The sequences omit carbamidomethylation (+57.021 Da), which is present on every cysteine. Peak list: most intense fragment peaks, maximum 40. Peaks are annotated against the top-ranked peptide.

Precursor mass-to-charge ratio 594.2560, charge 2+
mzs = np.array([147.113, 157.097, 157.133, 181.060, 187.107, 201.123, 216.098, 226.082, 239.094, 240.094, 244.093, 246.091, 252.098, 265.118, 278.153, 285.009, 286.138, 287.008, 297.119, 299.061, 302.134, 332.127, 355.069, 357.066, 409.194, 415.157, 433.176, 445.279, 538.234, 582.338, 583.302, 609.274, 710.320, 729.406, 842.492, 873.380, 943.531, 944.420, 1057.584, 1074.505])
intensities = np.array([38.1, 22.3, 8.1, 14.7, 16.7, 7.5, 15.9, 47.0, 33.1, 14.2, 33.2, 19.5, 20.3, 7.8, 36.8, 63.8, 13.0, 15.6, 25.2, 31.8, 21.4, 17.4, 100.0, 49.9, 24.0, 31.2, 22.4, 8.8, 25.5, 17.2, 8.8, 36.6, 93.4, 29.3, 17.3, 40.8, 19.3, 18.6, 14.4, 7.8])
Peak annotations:
mz,ion
147.113,y1
278.153,y2
409.194,y3
538.234,y4
609.274,y5
710.320,y6
873.380,y7
944.420,y8
244.093,b2
226.082,b2-H2O
297.119,b3-H2O
216.098,a2
302.134,TAE internal
332.127,AEM internal
433.176,TAEM internal
First choice: ENAYTAEMMK (firm)
PTMs: none
Formula: C49H78N12O18S2
Matched intensity: 46%
Bond coverage: 8 of 9
Taxon: Bdellovibrio bacteriovorus
Observed mass: 1186.497 Da
Residues the ladder does not order: E1-N2

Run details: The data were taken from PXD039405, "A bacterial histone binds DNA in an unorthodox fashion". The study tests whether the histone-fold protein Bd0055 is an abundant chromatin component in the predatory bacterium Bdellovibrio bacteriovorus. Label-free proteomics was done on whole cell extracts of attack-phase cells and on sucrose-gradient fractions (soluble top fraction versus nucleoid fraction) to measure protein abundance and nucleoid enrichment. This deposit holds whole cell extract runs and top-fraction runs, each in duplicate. Sample details: organism: Bdellovibrio bacteriovorus; material: cells; extract: whole cell extract; method: Q Exactive, HCD, 120 min gradient. The enzyme used for digestion was trypsin. For these spectra the fragmentation method was HCD.